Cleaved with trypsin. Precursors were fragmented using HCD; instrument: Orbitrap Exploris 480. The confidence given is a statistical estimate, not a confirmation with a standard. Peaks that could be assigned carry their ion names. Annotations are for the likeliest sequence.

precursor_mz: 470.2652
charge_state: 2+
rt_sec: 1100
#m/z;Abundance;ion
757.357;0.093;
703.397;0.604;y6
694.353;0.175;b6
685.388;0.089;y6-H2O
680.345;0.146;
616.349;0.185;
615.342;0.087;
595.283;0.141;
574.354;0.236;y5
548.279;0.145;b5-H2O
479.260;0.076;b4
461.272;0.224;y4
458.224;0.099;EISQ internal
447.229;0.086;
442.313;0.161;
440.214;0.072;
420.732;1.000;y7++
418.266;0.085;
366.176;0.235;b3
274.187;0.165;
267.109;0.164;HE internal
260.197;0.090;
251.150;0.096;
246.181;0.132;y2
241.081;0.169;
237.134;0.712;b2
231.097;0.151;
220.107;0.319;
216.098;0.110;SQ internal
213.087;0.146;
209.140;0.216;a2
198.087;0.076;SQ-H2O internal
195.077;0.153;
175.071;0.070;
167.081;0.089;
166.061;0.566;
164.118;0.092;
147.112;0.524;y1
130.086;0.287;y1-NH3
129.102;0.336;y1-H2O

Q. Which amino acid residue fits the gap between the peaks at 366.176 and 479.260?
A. The residue matching the gap of 113.084 is leucine or isoleucine (L/I), residue mass 113.084.

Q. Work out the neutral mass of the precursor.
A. The m/z less the proton mass (1.00728), all multiplied by 2, is 938.516 Da.

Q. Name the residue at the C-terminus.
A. K, that is, lysine.

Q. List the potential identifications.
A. VHEISQVK
Certainty: confident, 99%
Close rivals: nothing close

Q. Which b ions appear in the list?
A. b2, b3, b4 and b6.

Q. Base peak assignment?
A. m/z 420.732 is identified as y7++, representing the last 7 residues (HEISQVK), charge 2+.

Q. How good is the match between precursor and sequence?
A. m/z (calc) = 470.2665; error = -2.9 ppm.